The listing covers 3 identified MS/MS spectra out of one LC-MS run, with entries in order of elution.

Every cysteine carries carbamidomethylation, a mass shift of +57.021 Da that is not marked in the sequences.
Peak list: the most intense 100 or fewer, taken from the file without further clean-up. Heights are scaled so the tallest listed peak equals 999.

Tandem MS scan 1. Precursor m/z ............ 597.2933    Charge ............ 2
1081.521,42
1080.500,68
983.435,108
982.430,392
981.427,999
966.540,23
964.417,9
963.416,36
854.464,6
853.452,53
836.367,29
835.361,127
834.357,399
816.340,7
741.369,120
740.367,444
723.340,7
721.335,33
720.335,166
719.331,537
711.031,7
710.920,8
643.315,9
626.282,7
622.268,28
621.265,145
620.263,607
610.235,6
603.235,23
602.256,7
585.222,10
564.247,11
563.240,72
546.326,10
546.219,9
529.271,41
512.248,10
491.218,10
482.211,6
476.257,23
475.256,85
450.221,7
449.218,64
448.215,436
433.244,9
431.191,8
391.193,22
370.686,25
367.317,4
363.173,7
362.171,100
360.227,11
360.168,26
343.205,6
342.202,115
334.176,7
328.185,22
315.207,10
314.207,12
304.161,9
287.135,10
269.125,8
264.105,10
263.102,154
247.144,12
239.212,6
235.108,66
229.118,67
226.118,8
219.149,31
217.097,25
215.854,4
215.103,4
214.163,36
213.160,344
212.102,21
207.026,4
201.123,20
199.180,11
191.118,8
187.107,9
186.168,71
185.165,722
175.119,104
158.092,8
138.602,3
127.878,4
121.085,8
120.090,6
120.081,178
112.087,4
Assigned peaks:
mz,ion
112.087,R-17 immonium
120.081,F immonium
121.085,F immonium+i
158.092,y1-17
175.119,y1
185.165,a2
186.168,a2+i
187.107,DV-28 internal
213.160,b2
214.163,b2+i
215.103,DV internal
219.149,VF-28 internal
235.108,FD-28 internal
247.144,VF internal
263.102,FD internal
264.105,FD internal+i
287.135,y2-17
304.161,y2
360.168,y7^2
360.227,b3
362.171,VFD internal
363.173,VFD internal+i
391.193,y3
431.191,y4-17
448.215,y4
449.218,y4+i
450.221,y4+2i
475.256,b4
476.257,b4+i
482.211,y9-18^2
491.218,y9^2
546.219,y5-17
563.240,y5
564.247,y5+i
602.256,y6-18
603.235,y6-17
620.263,y6
621.265,y6+i
622.268,y6+2i
719.331,y7
720.335,y7+i
721.335,y7+2i
816.340,y8-18
834.357,y8
835.361,y8+i
836.367,y8+2i
963.416,y9-18
964.417,y9-18+i
981.427,y9
982.430,y9+i
983.435,y9+2i
1080.500,y10
Best hit: LVFDVGDGSER (prob. 0.99)
Precursor error: -0.3 ppm

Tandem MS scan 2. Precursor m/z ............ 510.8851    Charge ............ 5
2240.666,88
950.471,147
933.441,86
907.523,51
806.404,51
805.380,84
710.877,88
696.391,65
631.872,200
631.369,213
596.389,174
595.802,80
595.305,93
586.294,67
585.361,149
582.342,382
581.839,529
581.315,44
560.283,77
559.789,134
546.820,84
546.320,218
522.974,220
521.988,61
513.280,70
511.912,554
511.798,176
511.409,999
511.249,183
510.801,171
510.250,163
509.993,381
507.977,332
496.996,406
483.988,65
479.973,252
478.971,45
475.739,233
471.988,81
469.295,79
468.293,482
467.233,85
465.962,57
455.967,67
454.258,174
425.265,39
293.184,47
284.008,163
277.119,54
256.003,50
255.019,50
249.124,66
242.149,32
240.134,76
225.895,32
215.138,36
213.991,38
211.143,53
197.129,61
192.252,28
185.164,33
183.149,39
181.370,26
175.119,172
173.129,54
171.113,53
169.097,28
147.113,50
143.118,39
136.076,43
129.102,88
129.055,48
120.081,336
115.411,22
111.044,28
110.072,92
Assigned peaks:
mz,ion
110.072,H immonium
143.118,AV-28 internal
169.097,PA internal
171.113,AV internal
175.119,y1
197.129,PV internal
240.134,PAA internal
242.149,IQ internal
454.258,y8^2
468.293,y4
469.295,y4+i
475.739,b8^2
546.320,y10^2
546.820,y10^2+i
559.789,b10^2
581.839,y11^2
582.342,y11^2+i
586.294,b11-18^2
595.305,b11^2
595.802,b11^2+i
596.389,y5
631.369,y12^2
631.872,y12^2+i
805.380,b7-17
933.441,b8-17
950.471,b8
Best hit: QDLSHIQQPAAVVAALSSHKPPVR as its M+1 isotope (prob. 0.90)

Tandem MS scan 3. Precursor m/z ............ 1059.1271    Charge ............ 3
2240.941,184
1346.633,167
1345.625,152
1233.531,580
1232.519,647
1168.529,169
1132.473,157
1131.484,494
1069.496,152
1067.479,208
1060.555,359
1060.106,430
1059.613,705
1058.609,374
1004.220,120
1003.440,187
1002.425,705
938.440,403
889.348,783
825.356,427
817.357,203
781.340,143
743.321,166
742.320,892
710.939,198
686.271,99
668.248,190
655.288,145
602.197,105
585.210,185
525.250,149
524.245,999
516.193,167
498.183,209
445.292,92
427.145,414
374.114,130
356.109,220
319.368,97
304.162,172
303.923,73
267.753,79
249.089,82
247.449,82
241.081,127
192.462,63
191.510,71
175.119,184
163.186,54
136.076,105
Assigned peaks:
mz,ion
136.076,Y immonium
175.119,y1
304.162,y2
524.245,y4
525.250,y4+i
655.288,y5
742.320,y6
743.321,y6+i
825.356,y7-64
889.348,y7
938.440,y8-64
1002.425,y8
1067.479,y9-64
1131.484,y9
1168.529,y10-64
1232.519,y10
1233.531,y10+i
Best hit: FEDATSALVTGQSYENMVTEIM(ox)SMGYER (prob. 0.90)
Precursor error: -7.5 ppm

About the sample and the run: Organism(s): Homo sapiens. Fragmentation method: HCD.